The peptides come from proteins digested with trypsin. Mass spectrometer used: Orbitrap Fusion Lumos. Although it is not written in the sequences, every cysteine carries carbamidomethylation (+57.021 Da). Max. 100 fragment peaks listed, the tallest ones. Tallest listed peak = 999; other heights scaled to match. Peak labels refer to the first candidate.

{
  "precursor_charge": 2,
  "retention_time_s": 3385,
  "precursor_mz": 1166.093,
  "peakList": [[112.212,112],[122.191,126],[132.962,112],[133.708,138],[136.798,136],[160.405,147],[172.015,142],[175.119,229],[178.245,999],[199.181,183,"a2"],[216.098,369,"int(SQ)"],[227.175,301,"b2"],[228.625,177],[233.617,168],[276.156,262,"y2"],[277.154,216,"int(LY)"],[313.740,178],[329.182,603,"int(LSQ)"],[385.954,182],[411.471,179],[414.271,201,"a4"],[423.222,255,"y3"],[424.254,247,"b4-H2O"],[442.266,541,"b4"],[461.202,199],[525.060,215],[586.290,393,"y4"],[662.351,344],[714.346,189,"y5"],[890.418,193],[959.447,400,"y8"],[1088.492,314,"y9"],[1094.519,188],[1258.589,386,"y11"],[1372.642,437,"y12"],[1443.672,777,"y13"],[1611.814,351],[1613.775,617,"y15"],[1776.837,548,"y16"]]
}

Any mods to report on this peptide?
No, none to report.

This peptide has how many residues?
It contains 21 residues.

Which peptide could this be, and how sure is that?
ILSQLYGIANGLESSAQYFEK 99%

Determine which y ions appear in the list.
y2, y3, y4, y5, y8, y9, y11, y12, y13, y15 and y16.